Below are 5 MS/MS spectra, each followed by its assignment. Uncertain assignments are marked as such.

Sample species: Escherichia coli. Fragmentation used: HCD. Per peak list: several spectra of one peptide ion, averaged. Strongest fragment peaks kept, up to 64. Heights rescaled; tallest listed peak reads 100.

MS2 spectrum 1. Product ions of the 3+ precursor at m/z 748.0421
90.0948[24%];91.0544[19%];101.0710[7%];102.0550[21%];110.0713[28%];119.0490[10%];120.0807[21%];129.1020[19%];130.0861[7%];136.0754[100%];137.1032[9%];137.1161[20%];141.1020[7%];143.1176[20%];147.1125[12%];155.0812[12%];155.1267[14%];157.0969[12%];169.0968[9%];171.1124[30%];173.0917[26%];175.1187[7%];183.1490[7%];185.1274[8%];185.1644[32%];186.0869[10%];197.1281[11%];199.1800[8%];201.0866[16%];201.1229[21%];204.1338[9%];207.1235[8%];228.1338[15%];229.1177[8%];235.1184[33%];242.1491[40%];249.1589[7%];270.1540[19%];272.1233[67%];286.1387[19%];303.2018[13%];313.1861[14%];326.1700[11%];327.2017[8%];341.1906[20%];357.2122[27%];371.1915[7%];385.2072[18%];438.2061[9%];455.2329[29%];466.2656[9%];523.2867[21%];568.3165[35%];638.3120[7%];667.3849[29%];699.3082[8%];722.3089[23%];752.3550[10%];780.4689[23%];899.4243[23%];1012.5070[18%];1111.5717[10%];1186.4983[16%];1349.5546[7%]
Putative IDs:
- AEYTPHVDTGDYIIVLNADK(+8)	0.99
Modified residues: a heavy SILAC label on K20 | Share of listed intensity explained: 38% | Residues the ladder does not order: A1-E2, Y3-H6, V7-D11
Ions assigned: 155.1267 = y1, 270.1540 = y2, 341.1906 = y3, 455.2329 = y4, 568.3165 = y5, 667.3849 = y6, 780.4689 = y7, 201.0866 = b2, 699.3082 = b6, 1186.4983 = b11, 1349.5546 = b12, 137.1161 = y1-18, 438.2061 = y4-17, 1012.5070 = y18-18(2+), 173.0917 = a2, 327.2017 = internal VLN, 102.0550 = imm. E, 110.0713 = imm. H, 136.0754 = imm. Y

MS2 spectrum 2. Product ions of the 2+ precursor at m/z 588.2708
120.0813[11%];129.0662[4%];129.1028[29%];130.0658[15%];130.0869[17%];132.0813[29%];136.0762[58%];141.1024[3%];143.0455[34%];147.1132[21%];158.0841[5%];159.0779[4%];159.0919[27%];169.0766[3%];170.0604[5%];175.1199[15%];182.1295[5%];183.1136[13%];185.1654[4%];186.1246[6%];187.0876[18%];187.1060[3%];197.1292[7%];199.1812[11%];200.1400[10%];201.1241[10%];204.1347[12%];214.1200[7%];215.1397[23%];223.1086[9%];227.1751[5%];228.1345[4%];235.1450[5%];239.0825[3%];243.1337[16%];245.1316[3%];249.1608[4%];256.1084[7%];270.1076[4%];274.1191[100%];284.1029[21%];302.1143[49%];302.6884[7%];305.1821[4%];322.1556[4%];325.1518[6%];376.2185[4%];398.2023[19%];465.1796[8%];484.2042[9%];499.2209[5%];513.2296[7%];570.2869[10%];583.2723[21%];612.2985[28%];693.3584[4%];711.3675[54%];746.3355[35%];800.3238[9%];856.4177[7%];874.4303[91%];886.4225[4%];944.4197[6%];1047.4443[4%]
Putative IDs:
- DWYVVDATGK plus a sodium ion in place of a proton (+21.982 Da), site not determined	0.99
Ions assigned: 147.1132 = y1, 204.1347 = y2, 305.1821 = y3, 376.2185 = y4, 513.2296 = y5, 612.2985 = y6, 711.3675 = y7, 874.4303 = y8, 302.1143 = b2, 465.1796 = b3, 800.3238 = b6, 129.1028 = y1-18, 130.0869 = y1-17, 186.1246 = y2-18, 187.1060 = y2-17, 693.3584 = y7-18, 856.4177 = y8-18, 284.1029 = b2-18, 274.1191 = a2, 159.0779 = internal TG, 499.2209 = internal YVVD(na), 136.0762 = imm. Y, 159.0919 = imm. W

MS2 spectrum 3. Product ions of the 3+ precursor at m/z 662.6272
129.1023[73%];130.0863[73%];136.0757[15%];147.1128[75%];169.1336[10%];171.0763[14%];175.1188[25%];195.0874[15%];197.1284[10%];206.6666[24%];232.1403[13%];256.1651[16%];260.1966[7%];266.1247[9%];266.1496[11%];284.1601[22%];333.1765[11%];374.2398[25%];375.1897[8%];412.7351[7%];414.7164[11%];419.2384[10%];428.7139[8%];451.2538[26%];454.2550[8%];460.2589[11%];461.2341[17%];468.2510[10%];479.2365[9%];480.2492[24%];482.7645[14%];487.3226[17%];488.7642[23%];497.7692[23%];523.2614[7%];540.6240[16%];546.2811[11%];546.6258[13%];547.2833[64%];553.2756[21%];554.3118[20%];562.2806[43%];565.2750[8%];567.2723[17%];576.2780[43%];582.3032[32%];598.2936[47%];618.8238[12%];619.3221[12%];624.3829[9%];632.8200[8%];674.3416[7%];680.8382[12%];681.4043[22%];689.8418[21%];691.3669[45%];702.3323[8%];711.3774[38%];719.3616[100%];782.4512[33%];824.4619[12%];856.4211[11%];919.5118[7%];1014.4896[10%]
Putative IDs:
- TDKVY(ph)Y(ph)HHTGHIGGIK	0.45
- T(ph)DKVY(ph)YHHTGHIGGIK	0.35
- T(ph)DKVYY(ph)HHTGHIGGIK	0.15
Ions assigned (top candidate): 147.1128 = y1, 260.1966 = y2, 374.2398 = y4, 487.3226 = y5, 624.3829 = y6, 681.4043 = y7, 782.4512 = y8, 919.5118 = y9, 460.2589 = y9(2+), 129.1023 = y1-18, 130.0863 = y1-17, 451.2538 = y9-18(2+), 136.0757 = imm. Y

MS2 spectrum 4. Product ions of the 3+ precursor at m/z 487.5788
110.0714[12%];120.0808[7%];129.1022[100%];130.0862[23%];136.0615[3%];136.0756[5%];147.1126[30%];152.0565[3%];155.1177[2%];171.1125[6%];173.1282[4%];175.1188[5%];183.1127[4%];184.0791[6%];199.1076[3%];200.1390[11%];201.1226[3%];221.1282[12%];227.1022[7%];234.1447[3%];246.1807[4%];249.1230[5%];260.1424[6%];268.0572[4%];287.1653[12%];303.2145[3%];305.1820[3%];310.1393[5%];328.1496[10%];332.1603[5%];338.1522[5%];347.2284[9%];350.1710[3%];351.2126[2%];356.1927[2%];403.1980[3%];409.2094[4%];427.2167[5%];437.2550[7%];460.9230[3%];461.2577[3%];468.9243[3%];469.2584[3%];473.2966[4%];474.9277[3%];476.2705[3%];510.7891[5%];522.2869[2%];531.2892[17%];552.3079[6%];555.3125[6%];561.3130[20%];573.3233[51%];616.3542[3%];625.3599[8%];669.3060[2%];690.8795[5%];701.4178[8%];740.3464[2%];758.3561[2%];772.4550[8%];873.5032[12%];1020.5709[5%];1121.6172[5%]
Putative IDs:
- MKT(ph)FTAKPETVK	0.99
Modified residues: phosphorylation on T3 | Share of listed intensity explained: 61% | Residues the ladder does not order: M1-K2
Ions assigned: 147.1126 = y1, 246.1807 = y2, 347.2284 = y3, 476.2705 = y4, 573.3233 = y5, 287.1653 = y5(2+), 701.4178 = y6, 351.2126 = y6(2+), 772.4550 = y7, 873.5032 = y8, 437.2550 = y8(2+), 1020.5709 = y9, 510.7891 = y9(2+), 260.1424 = b2, 129.1022 = y1-18, 130.0862 = y1-17, 555.3125 = y5-18, 552.3079 = y10-98(2+), 616.3542 = y11-98(2+), 310.1393 = internal PET-18, 328.1496 = internal PET, 427.2167 = internal PETV, 120.0808 = imm. F

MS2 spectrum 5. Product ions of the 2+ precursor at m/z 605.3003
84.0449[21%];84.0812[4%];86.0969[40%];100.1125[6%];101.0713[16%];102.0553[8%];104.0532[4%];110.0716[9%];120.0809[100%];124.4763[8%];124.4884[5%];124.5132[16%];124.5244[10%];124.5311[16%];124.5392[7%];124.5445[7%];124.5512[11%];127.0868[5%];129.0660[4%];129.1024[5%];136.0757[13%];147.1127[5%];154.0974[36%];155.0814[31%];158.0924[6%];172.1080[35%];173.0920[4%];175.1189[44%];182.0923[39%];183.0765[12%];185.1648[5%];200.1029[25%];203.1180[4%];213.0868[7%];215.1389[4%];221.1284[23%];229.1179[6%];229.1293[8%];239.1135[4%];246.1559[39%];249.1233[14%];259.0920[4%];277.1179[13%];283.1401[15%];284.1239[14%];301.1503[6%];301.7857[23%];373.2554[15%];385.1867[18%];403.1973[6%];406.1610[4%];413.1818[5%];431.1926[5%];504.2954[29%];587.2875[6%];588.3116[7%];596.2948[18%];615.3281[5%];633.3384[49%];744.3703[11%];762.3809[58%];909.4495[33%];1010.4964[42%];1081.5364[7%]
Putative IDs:
- QATFEEMI(me)AR	0.99
Modified residues: methylation on I8 | Share of listed intensity explained: 75% | Residues the ladder does not order: none
Ions assigned: 175.1189 = y1, 246.1559 = y2, 373.2554 = y3, 504.2954 = y4, 633.3384 = y5, 762.3809 = y6, 909.4495 = y7, 1010.4964 = y8, 1081.5364 = y9, 200.1029 = b2, 301.1503 = b3, 158.0924 = y1-17, 229.1293 = y2-17, 615.3281 = y5-18, 744.3703 = y6-18, 182.0923 = b2-18, 183.0765 = b2-17, 283.1401 = b3-18, 284.1239 = b3-17, 431.1926 = b4-17, 101.0713 = a1, 172.1080 = a2, 596.2948 = parent-18(2+), 155.0814 = internal AT-18, 173.0920 = internal AT, 221.1284 = internal TF-28, 249.1233 = internal TF, 259.0920 = internal EE, 277.1179 = internal FE, 406.1610 = internal FEE, 84.0449 = imm. E-18, 86.0969 = imm. L/I, 102.0553 = imm. E, 104.0532 = imm. M, 120.0809 = imm. F